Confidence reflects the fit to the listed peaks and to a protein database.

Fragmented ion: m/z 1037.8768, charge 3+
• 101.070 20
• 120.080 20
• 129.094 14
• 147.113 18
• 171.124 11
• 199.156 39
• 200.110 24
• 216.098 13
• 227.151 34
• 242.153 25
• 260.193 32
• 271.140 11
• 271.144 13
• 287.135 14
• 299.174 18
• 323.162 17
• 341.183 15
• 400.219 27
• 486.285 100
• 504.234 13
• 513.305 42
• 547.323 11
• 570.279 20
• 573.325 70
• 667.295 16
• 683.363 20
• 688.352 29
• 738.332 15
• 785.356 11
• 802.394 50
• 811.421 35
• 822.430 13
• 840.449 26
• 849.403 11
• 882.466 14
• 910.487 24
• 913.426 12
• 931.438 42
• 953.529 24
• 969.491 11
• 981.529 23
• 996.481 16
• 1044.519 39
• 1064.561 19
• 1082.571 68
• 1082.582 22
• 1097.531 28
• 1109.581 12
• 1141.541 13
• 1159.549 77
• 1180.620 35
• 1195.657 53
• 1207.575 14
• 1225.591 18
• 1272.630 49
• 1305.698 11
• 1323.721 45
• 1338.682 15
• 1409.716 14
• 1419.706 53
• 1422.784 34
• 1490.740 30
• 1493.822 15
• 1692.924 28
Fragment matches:
- 147.113: y(1)
- 260.193: y(2)
- 573.325: y(5)
- 688.352: y(6)
- 802.394: y(7)
- 931.438: y(8)
- 1044.519: y(9)
- 1159.549: y(10)
- 1272.630: y(11)
- 1419.706: y(12)
- 1490.740: y(13)
- 513.305: b(5)
- 840.449: b(8)
- 953.529: b(9)
- 1082.571: b(10)
- 1195.657: b(11)
- 1323.721: b(12)
- 1422.784: b(13)
- 1493.822: b(14)
- 1692.924: b(16)
- 913.426: y(8)-H2O
- 1141.541: y(10)-H2O
- 822.430: b(8)-H2O
- 1064.561: b(10)-H2O
- 1305.698: b(12)-H2O
- 216.098: internal SQ
- 271.140: internal AQA
- 287.135: internal SQA
- 299.174: internal QVA
- 400.219: internal LSQA
- 570.279: internal PTELE
- 683.363: internal PTELEL
- 101.070: immonium Q
- 120.080: immonium F
Candidate sequences:
1. ILSQAPTELELQVAQAFIDLENN(+0.98)SPELK | fairly confident
Mass error: +2.0 ppm
Explained intensity: 62%
Cleavages seen: 19 of 27
Observed mass: 3110.609 Da

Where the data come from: Digestion was done with trypsin.